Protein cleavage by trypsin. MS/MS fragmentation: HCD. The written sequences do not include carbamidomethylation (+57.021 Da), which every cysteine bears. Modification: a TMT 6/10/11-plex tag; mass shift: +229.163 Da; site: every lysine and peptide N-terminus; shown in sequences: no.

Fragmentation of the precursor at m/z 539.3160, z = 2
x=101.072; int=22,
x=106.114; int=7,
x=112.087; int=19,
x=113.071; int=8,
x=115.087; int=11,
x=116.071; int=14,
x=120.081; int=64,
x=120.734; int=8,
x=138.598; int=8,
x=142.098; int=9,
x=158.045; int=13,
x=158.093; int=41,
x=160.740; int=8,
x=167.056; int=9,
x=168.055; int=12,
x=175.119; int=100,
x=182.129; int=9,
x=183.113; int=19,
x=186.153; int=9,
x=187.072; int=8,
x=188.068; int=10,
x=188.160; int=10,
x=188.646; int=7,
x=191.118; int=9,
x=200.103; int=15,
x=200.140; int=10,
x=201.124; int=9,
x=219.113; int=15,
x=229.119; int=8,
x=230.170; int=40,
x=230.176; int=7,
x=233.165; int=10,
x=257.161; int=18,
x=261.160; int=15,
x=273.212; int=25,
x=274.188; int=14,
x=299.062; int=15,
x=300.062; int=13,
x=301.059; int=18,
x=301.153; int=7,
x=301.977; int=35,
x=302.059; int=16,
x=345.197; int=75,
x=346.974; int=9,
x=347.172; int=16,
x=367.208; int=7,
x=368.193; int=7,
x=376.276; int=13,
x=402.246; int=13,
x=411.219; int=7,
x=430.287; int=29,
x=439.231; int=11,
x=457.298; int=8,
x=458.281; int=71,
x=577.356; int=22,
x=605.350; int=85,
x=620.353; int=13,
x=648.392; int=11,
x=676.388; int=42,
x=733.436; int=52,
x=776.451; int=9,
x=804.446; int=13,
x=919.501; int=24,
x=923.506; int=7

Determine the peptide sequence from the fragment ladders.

The precursor at m/z 539.3160, charge 2+, has a neutral mass of 1076.617 Da.

Series: y; read from: C-terminus; start: water plus a proton (19.018):
y1 175.119: +156.101 = R
y2 274.188: +99.069 = V
y3 402.246: +128.058 = Q
y5 620.353: +218.107 = a gap that fits A + F (order open)
y6 733.436: +113.083 = L/I
Remaining mass between the last y ion and MH+: 344.19 = D with the terminal +229.16

Stepping through the b ions from the N-terminus, beginning from a proton (1.007):
b1 345.197: +344.190 = D with the terminal +229.16
b2 458.281: +113.084 = L/I
b3 605.350: +147.069 = F
b4 676.388: +71.038 = A
b5 804.446: +128.058 = Q
Interval from the last b ion to the full peptide (MH+ less H2O): 255.17 = a gap that fits R + V (order open)

Peptide matched to the spectrum: DIFAQVR, computed mass 1076.618 Da. The ladders do not distinguish L from I.

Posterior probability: 0.99
Interpreted peaks:
101.072	immonium Q
112.087	immonium R-NH3
120.081	immonium F
158.093	y1-NH3
175.119	y1
191.118	internal FA-CO
200.103	internal AQ
219.113	internal FA
230.170	intact tag
233.165	internal IF-CO
257.161	y2-NH3
261.160	internal IF
274.188	y2
345.197	b1
347.172	internal FAQ
402.246	y3
430.287	a2
458.281	b2
577.356	a3
605.350	b3
620.353	y5
648.392	a4
676.388	b4
733.436	y6
776.451	a5
804.446	b5